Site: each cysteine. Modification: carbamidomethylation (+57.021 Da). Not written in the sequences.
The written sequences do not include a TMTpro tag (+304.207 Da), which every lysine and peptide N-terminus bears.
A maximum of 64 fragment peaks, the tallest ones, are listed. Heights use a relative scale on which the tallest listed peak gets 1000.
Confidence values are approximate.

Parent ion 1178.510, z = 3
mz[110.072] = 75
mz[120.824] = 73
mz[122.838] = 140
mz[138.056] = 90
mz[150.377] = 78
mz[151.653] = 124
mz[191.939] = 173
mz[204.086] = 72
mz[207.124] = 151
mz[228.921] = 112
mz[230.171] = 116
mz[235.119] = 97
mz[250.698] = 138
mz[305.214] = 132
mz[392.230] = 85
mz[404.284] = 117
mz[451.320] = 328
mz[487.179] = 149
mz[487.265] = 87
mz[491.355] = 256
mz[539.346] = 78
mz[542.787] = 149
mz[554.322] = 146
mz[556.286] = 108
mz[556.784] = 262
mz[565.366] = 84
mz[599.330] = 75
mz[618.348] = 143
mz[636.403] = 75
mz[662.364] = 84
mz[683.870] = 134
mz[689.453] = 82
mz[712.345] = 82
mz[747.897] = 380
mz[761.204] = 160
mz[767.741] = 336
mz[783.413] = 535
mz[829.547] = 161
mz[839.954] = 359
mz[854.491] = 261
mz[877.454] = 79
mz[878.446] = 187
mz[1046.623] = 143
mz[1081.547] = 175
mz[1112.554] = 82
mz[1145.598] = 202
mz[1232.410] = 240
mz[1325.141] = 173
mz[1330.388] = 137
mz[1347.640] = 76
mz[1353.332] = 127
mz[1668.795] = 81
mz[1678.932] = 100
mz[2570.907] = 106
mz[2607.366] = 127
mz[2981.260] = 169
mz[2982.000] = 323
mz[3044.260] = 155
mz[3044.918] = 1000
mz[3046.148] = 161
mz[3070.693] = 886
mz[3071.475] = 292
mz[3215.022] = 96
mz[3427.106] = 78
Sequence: MLPHAPGVQMQAIPEDAIPEES[Phospho]GDEDEED (confidence 0.90)
Modifications: phosphorylation on S22; Calculated monoisotopic mass: 3532.5224 Da; Source protein: Histone deacetylase 1 (Hdac1, O09106); Location: 372-400; Species: Mus musculus; Observed mass: 3532.508 Da; Termini: one end was not made by the enzyme; Order taken from the database: M1-H4, P6-V8, P14-I18, P19-D29
Interpreted peaks:
mz[110.072] = 75 <imm(H)>
mz[120.824] = 73 <none>
mz[122.838] = 140 <none>
mz[138.056] = 90 <none>
mz[150.377] = 78 <none>
mz[151.653] = 124 <none>
mz[191.939] = 173 <none>
mz[204.086] = 72 <none>
mz[207.124] = 151 <none>
mz[228.921] = 112 <none>
mz[230.171] = 116 <none>
mz[235.119] = 97 <none>
mz[250.698] = 138 <none>
mz[305.214] = 132 <intact tag>
mz[392.230] = 85 <b4++>
mz[404.284] = 117 <none>
mz[451.320] = 328 <none>
mz[487.179] = 149 <none>
mz[487.265] = 87 <none>
mz[491.355] = 256 <none>
mz[539.346] = 78 <none>
mz[542.787] = 149 <none>
mz[554.322] = 146 <b8++>
mz[556.286] = 108 <none>
mz[556.784] = 262 <none>
mz[565.366] = 84 <none>
mz[599.330] = 75 <none>
mz[618.348] = 143 <b9++>
mz[636.403] = 75 <none>
mz[662.364] = 84 <none>
mz[683.870] = 134 <b10++>
mz[689.453] = 82 <none>
mz[712.345] = 82 <none>
mz[747.897] = 380 <b11++>
mz[761.204] = 160 <none>
mz[767.741] = 336 <none>
mz[783.413] = 535 <b12++>
mz[829.547] = 161 <none>
mz[839.954] = 359 <b13++>
mz[854.491] = 261 <b5>
mz[877.454] = 79 <none>
mz[878.446] = 187 <none>
mz[1046.623] = 143 <none>
mz[1081.547] = 175 <none>
mz[1112.554] = 82 <none>
mz[1145.598] = 202 <none>
mz[1232.410] = 240 <y11-H3PO4>
mz[1325.141] = 173 <none>
mz[1330.388] = 137 <y11>
mz[1347.640] = 76 <none>
mz[1353.332] = 127 <none>
mz[1668.795] = 81 <none>
mz[1678.932] = 100 <b13>
mz[2570.907] = 106 <none>
mz[2607.366] = 127 <none>
mz[2981.260] = 169 <none>
mz[2982.000] = 323 <none>
mz[3044.260] = 155 <none>
mz[3044.918] = 1000 <none>
mz[3046.148] = 161 <none>
mz[3070.693] = 886 <none>
mz[3071.475] = 292 <none>
mz[3215.022] = 96 <none>
mz[3427.106] = 78 <none>

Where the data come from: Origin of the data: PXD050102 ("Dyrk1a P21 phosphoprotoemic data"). Sample origin: Mus musculus. Recorded for this sample: material: whole brain; time: postnatal day 21; extract: phosphopeptide immunoaffinity enrichment. Cleavage enzyme: trypsin. Peptides were fragmented with HCD and the spectra were recorded on Orbitrap Fusion.